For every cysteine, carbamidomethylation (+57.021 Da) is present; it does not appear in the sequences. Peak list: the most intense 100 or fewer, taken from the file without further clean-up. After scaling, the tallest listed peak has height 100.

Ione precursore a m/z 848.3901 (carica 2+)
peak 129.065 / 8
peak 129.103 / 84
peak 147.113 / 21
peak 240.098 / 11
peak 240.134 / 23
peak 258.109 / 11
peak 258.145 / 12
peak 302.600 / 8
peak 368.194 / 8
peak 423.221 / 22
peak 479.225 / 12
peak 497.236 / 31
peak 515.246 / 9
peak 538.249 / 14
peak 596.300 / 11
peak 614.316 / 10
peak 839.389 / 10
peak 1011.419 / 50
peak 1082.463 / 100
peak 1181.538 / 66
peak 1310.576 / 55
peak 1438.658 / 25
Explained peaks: y9 at 1082.463, y1-H2O at 129.103, y10 at 1181.538, y11 at 1310.576, y8 at 1011.419, b4-H2O at 497.236, y12 at 1438.658, y3 at 423.221, y1 at 147.113, y4 at 538.249, y2-H2O at 258.145, b2 at 258.109, b5-H2O at 596.300, b2-H2O at 240.098, b5 at 614.316, precursor-H2O^2+ at 839.389, b4 at 515.246, b3-H2O at 368.194
Candidate sequences:
#1 EQKEVASEEQDFEK: 99%
Mods: none; Elemental formula: C71H110N18O30; Calculated mass: 1694.7635 Da; Precursor mass error: +1.3 ppm; Explained intensity: 91%; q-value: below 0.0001

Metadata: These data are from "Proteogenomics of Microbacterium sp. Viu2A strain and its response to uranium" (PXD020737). The sample was taken from Microbacterium sp. Sample details: strain: Viu2A. Protease used: trypsin. Data acquired on Q Exactive HF.